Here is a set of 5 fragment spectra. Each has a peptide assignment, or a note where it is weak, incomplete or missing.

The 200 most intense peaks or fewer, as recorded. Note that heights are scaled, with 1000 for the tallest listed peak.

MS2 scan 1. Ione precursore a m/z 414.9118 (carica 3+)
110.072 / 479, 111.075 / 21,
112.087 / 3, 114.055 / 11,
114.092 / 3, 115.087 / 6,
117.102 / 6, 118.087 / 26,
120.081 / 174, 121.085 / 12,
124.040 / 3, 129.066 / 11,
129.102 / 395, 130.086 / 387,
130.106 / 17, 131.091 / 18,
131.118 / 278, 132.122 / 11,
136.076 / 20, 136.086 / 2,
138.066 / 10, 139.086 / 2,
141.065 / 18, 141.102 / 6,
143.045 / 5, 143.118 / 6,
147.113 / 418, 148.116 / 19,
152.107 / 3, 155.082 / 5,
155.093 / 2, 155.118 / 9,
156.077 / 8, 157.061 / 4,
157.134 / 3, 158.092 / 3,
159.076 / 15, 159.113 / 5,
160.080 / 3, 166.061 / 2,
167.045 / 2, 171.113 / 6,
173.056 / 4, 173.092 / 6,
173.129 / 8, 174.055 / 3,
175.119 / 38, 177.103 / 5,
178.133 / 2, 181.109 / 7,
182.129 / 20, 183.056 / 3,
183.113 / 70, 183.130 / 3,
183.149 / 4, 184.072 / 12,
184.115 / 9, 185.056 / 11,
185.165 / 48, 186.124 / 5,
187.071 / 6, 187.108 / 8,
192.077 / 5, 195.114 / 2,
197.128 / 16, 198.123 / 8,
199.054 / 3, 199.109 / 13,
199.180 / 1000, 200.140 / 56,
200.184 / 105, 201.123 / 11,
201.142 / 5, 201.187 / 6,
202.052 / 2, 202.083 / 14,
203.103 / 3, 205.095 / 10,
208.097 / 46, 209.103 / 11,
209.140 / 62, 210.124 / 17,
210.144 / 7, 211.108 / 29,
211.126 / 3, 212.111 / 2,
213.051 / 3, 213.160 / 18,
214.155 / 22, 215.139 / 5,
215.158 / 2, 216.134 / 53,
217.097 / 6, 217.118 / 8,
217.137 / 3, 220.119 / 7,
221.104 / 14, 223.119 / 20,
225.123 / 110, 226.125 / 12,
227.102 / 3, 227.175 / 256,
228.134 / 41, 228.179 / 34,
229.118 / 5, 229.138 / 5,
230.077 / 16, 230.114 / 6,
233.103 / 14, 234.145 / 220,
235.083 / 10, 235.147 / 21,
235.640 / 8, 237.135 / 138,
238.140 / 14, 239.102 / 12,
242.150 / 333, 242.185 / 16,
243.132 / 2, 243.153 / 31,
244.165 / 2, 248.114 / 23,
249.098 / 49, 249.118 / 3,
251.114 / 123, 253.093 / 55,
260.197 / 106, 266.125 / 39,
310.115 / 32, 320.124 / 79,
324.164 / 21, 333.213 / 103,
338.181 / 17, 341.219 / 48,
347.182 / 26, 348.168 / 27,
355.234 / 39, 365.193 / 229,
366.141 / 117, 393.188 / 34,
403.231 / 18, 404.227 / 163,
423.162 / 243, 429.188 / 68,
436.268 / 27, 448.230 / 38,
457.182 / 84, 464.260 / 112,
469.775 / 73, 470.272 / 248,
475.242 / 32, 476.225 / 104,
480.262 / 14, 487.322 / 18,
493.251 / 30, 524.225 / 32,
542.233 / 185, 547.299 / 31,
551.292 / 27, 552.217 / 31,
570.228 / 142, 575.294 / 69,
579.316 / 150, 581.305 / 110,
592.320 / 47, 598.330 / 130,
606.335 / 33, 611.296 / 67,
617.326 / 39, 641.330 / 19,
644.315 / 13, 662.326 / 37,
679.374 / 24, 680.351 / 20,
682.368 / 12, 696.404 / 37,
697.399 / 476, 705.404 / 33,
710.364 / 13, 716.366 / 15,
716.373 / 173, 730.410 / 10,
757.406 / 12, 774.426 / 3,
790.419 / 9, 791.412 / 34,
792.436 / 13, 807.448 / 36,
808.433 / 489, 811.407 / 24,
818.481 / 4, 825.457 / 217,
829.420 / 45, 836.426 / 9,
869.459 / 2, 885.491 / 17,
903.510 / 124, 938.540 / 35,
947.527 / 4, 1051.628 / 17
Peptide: no reliable match
Neutral mass: 1241.714 Da

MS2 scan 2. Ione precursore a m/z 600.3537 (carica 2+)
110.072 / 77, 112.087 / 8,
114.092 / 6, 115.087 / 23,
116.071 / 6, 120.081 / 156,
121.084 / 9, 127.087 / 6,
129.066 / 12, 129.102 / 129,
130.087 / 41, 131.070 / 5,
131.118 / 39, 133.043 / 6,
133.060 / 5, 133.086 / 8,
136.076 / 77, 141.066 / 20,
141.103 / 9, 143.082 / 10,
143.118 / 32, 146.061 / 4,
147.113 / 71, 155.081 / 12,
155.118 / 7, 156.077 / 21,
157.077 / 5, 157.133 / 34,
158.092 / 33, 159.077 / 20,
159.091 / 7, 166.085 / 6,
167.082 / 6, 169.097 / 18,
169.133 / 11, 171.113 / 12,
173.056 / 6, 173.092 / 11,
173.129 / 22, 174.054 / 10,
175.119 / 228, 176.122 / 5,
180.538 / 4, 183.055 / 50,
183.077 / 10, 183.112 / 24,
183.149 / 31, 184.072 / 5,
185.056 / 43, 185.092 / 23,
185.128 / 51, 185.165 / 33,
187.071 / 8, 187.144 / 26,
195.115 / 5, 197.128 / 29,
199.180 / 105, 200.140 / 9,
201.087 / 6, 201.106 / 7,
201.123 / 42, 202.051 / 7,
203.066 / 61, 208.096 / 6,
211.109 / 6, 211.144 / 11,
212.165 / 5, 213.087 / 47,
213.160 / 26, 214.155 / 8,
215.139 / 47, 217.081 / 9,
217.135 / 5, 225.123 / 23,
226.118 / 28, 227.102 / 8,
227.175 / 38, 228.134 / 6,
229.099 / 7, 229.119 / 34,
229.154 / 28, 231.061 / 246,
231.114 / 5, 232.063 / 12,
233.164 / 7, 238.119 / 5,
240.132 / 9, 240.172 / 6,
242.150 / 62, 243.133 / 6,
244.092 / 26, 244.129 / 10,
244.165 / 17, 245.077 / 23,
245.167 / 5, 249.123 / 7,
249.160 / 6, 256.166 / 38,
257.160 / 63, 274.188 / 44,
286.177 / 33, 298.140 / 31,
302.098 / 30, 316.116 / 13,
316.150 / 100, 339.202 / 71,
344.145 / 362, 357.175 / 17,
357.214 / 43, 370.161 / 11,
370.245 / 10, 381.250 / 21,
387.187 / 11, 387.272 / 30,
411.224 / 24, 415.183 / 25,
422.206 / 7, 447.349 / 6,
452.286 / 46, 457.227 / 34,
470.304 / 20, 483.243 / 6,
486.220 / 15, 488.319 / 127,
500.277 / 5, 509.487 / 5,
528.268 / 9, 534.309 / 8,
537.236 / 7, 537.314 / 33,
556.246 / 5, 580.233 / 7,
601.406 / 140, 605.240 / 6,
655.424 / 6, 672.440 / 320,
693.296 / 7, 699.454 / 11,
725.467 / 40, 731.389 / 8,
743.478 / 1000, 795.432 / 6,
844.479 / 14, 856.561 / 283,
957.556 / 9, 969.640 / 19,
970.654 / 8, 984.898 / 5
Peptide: DDLIAALTIVR
Certainty: high
Neutral mass: 1198.693 Da
Explained peaks: y_1+ = 175.119, y_2+ = 274.188, y_3+ = 387.272, y_4+ = 488.319, y_6+ = 672.440, y_7+ = 743.478, y_8+ = 856.561, y_9+ = 969.640, b_2+ = 231.061, b_3+ = 344.145, b_4+ = 457.227, b_5+ = 528.268, y_1-NH3+ = 158.092, y_2-NH3+ = 257.160, y_3-NH3+ = 370.245, y_4-H2O+ = 470.304, y_7-H2O+ = 725.467, b_8-H2O+ = 795.432, a_2+ = 203.066, a_3+ = 316.150, int. AA-CO = 115.087, int. AA = 143.082, int. IA-CO = 157.133, int. IA = 185.128, int. IV-CO = 185.165, int. LT-CO = 187.144, int. LT-H2O = 197.128, int. LI-CO = 199.180, int. DL-CO = 201.123, int. IV = 213.160, int. LT = 215.139, int. LI = 227.175, int. DL = 229.119, int. IAA = 256.166, int. ALT = 286.177, int. AALT = 357.214, immonium R-NH3 = 112.087, y_1+ isotope = 176.122, b_2+ isotope = 232.063

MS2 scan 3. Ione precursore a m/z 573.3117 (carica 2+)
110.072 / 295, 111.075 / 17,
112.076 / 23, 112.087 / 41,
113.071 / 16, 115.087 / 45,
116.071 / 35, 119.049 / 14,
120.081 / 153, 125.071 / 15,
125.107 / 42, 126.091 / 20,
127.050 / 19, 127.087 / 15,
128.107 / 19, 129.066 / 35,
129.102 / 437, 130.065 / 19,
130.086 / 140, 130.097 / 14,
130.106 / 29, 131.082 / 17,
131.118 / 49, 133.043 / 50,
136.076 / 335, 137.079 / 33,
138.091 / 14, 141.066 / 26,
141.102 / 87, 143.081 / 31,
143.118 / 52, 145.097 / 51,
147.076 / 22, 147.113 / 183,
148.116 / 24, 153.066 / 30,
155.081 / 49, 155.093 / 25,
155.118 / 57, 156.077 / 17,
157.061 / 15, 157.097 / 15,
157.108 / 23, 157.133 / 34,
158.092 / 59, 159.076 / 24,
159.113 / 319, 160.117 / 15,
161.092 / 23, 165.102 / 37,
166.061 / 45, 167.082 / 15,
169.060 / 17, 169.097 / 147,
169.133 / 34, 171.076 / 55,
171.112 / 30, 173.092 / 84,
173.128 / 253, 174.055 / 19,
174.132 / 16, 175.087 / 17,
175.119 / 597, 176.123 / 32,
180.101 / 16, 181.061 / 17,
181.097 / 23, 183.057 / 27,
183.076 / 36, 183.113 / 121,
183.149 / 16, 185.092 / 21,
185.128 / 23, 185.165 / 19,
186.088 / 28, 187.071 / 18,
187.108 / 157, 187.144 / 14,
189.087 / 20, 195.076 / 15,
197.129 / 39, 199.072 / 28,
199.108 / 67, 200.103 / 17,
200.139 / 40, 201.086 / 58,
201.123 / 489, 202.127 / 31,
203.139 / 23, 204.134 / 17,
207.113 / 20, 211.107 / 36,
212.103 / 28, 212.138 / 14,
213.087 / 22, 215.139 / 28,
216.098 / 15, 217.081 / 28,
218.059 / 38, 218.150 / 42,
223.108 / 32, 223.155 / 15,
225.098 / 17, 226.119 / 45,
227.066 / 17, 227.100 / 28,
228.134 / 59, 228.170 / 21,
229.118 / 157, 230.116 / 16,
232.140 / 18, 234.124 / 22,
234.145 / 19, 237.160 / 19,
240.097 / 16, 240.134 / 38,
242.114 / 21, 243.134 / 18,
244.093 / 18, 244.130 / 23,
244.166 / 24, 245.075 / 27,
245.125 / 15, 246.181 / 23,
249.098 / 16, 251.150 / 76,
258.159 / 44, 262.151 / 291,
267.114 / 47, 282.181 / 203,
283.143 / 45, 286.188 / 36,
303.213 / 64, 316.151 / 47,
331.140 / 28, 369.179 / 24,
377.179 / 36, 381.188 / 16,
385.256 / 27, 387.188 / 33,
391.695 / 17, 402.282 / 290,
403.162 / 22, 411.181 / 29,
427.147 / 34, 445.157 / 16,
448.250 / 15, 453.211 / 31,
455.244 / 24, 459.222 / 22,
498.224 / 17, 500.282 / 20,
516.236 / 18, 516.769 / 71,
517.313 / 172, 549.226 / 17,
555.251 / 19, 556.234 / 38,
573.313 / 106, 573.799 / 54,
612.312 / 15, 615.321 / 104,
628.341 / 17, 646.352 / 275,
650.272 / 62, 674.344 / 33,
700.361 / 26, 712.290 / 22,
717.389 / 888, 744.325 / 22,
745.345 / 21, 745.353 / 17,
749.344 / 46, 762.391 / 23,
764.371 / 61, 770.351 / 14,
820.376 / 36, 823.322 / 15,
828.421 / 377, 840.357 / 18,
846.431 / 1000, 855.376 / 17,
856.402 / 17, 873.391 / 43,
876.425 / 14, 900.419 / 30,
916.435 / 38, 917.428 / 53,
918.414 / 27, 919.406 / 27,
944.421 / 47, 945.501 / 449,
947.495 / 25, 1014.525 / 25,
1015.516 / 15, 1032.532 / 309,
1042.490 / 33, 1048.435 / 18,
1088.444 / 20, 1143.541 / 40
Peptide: no peptide assigned
Neutral mass: 1144.609 Da

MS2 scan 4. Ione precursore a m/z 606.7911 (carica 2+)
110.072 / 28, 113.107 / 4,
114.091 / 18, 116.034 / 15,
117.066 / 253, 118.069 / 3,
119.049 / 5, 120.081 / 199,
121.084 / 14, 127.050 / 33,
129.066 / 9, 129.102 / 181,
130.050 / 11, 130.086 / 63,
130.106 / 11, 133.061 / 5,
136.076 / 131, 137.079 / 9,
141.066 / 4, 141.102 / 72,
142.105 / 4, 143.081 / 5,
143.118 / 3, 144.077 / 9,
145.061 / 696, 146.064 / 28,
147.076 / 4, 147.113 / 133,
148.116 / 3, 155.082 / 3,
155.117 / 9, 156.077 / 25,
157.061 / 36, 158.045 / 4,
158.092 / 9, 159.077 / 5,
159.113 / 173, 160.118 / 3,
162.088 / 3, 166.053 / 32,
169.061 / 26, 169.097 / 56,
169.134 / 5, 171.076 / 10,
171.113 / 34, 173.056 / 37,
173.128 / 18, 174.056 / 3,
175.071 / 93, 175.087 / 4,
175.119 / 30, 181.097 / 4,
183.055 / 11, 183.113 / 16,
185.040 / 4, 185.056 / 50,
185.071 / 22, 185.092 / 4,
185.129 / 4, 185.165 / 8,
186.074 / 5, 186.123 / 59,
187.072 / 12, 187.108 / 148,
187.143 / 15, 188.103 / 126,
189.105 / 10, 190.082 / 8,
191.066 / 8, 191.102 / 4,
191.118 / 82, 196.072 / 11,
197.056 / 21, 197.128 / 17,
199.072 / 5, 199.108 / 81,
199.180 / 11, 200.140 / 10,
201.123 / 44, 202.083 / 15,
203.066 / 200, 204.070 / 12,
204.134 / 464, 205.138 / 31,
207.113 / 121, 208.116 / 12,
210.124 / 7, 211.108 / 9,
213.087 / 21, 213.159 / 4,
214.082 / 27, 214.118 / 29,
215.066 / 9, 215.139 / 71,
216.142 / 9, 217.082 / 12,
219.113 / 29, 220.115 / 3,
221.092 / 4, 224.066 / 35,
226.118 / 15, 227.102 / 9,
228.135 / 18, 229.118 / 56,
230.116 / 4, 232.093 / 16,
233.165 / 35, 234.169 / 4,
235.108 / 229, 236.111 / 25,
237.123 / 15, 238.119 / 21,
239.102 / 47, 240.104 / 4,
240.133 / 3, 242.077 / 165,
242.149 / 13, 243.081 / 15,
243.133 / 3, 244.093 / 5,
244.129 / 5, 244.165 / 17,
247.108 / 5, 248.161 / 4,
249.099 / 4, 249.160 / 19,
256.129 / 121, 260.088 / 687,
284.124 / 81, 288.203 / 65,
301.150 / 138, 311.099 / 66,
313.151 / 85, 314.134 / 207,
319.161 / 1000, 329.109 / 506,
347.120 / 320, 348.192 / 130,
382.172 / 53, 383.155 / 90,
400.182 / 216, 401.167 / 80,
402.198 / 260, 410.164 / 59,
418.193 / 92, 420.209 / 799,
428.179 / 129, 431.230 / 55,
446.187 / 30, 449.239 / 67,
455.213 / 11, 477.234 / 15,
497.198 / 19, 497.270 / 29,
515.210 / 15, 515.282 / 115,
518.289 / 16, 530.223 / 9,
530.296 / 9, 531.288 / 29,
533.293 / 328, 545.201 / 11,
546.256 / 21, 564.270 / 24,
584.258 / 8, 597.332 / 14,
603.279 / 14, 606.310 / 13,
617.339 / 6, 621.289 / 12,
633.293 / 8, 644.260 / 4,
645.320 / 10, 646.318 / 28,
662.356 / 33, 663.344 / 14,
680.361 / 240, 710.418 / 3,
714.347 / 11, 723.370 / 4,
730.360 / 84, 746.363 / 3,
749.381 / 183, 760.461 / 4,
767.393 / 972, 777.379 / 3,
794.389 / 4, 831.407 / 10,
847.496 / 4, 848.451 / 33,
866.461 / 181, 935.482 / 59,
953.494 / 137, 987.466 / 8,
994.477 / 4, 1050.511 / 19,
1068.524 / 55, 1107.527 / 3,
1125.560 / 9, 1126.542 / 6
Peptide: no reliable match
Neutral mass: 1211.568 Da

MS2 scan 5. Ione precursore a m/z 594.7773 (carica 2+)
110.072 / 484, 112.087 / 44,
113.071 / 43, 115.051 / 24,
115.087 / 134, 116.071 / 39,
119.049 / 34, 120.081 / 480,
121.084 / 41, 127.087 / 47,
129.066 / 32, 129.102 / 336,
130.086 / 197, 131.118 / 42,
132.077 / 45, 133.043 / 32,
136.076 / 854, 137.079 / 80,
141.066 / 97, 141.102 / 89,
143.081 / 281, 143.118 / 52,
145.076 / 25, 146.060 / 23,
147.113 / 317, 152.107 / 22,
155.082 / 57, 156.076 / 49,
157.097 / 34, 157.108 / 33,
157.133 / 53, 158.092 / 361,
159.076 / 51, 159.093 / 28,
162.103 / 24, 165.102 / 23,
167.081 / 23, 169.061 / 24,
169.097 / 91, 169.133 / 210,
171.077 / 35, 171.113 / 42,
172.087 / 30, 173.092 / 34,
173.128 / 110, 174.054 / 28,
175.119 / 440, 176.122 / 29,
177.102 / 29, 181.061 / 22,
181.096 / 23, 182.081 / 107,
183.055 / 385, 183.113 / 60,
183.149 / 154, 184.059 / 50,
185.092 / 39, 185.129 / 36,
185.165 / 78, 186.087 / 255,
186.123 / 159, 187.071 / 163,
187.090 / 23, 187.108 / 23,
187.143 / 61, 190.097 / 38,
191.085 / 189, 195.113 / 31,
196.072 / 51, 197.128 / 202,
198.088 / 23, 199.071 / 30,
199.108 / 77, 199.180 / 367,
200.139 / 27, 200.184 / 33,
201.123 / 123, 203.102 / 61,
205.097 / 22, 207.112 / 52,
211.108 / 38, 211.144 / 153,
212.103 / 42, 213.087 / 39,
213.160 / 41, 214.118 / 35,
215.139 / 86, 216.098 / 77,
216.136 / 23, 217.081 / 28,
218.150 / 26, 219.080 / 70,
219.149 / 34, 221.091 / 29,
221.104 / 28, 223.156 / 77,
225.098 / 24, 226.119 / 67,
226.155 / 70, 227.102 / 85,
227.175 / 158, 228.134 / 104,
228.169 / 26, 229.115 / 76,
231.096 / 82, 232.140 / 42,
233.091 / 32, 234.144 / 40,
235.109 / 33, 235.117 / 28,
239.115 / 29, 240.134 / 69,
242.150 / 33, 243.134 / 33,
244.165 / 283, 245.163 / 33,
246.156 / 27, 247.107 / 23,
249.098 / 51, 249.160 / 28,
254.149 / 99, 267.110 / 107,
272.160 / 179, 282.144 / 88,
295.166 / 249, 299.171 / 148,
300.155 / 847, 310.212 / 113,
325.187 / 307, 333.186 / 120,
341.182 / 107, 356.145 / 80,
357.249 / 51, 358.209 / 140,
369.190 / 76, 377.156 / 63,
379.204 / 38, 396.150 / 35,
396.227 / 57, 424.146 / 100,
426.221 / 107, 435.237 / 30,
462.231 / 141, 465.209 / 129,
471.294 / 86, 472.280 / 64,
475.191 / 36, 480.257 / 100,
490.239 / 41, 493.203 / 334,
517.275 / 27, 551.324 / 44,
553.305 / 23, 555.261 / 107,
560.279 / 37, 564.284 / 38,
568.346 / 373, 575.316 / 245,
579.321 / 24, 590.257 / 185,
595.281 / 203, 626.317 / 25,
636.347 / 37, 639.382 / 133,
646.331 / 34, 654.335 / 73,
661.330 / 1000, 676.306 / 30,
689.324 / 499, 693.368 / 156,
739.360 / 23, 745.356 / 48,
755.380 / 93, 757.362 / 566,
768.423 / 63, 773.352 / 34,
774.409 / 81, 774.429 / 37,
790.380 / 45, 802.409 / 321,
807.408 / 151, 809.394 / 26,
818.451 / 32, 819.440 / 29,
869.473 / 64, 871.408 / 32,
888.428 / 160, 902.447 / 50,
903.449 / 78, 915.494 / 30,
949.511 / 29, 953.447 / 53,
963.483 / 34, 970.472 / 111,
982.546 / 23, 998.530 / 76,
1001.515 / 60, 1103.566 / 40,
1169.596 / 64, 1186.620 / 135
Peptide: SMYNGGSLFGR
Certainty: moderate
Neutral mass: 1187.540 Da
Explained peaks: y_1+ = 175.119, y_2+ = 232.140, y_5+ = 579.321, y_6+ = 636.347, y_7+ = 693.368, y_8+ = 807.408, y_9+ = 970.472, b_2+ = 219.080, y_1-H2O+ = 157.108, y_1-NH3+ = 158.092, y_8-NH3+ = 790.380, y_9-NH3+ = 953.447, a_2+ = 191.085, immonium R-NH3 = 112.087, immonium F = 120.081, immonium Y = 136.076, immonium F isotope = 121.084, immonium Y isotope = 137.079, y_1+ isotope = 176.122

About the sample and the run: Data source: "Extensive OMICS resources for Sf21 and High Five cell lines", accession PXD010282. Species in the dataset: Spodoptera frugiperda and Trichoplusia ni. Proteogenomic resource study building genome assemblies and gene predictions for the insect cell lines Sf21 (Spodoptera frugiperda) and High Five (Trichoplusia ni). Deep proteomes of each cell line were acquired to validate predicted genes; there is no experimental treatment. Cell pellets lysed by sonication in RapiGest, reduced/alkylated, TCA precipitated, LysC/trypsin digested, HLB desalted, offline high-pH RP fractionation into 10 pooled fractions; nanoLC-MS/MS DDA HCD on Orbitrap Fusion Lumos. Digestion: trypsin. Fragment m/z values are singly charged equivalents where a charge could be assigned, and as recorded otherwise.